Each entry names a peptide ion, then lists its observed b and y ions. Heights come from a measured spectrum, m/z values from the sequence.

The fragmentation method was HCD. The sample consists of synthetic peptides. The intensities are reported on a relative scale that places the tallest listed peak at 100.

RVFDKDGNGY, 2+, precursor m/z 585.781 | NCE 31
182.0812 38 = y1 / 239.1026 50 = y2 / 256.1768 18 = b2 / 323.6872 1 = b5^2+ / 353.1456 12 = y3 / 381.2007 13 = b6^2+
403.2452 31 = b3 / 409.7114 51 = b7^2+ / 410.1670 6 = y4 / 466.7329 40 = b8^2+ / 495.2436 36 = b9^2+ / 518.2722 100 = b4
525.1940 2 = y5 / 646.3671 20 = b5 / 653.2889 14 = y6 / 761.3940 24 = b6 / 768.3159 3 = y7 / 818.4155 19 = b7
932.4584 7 = b8 / 989.4799 3 = b9 / 1014.4527 2 = y9

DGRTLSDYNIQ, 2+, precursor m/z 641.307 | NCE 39
147.0764 71 = y1 / 260.1605 13 = y2 / 329.1568 8 = b3 / 373.1774 3 = b7^2+ / 430.2045 5 = b4 / 543.2885 8 = b5
568.2725 2 = b10^2+ / 630.3206 19 = b6 / 745.3475 100 = b7 / 908.4108 25 = b8 / 1022.4537 68 = b9 / 1135.5378 2 = b10

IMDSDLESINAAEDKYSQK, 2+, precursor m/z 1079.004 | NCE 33
147.1128 14 = y1 / 245.1318 19 = b2 / 360.1588 37 = b3 / 362.2034 46 = y3 / 525.2667 52 = y4 / 562.2177 63 = b5
653.3617 48 = y5 / 768.3887 48 = y6 / 804.3444 17 = b7 / 897.4312 14 = y7 / 899.4287 11 = y16^2+ / 956.9421 21 = y17^2+
968.4683 54 = y8 / 1039.5055 49 = y9 / 1153.5483 100 = y10 / 1266.6324 20 = y11 / 1353.6644 68 = y12 / 1482.7070 15 = y13